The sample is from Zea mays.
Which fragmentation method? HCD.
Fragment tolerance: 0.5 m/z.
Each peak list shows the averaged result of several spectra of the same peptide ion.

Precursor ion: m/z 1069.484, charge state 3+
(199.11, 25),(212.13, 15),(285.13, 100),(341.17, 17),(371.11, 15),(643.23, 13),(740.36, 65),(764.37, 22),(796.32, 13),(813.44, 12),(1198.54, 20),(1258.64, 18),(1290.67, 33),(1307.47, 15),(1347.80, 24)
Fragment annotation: 285.13 = a4 | 796.32 = b8-NH3 | 813.44 = b8 | 1258.64 = b23^2 | 1290.67 = y22^2 | 1347.80 = y23^2
Peptide: VGGVVTNWALVSMNHDTQSC(cam)M(ox)DPNVMEAK
How sure: doubtful
Lower-ranked matches: VGGVVTNWALVSMNHDTQSC(cam)MDPNVM(ox)EAK [doubtful]; VGGVVTNWALVSM(ox)NHDTQSC(cam)MDPNVMEAK [doubtful]
These differ only in where the modification sits.